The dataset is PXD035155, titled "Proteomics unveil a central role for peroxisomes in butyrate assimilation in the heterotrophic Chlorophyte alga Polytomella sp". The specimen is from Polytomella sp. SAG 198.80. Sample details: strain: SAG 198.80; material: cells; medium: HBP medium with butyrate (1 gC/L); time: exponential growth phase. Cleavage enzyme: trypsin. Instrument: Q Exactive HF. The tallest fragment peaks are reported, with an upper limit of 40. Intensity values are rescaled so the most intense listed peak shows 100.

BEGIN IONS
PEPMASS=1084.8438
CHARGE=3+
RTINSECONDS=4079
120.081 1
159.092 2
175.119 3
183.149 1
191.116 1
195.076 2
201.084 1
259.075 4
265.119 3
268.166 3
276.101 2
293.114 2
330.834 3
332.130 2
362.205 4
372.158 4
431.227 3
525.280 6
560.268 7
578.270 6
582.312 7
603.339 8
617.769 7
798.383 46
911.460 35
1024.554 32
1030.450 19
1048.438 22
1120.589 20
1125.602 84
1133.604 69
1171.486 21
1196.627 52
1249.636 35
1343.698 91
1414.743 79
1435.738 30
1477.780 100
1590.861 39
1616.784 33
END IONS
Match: QM(+15.99)IESGTGLDWAMAEAMAFATLLSEGNHVR (90%)
Explained intensity: 52% | Bonds covered: 10 of 29 | Neutral mass: 3251.510 Da | Stretches of unproven order: Q1-M2, I3-M17, S24-E25, G26-V29
Interpreted peaks: F immonium at 120.08, W immonium at 159.09, y(1) at 175.12, b(2)-NH3 at 259.08, b(2) at 276.10, int. MAE at 332.13, b(3)-NH3 at 372.16, y(5) at 582.31, y(7) at 798.38, y(8) at 911.46, y(9) at 1024.55, b(10)-H2O at 1030.45, y(10) at 1125.60, y(11) at 1196.63, y(12) at 1343.70, y(13) at 1414.74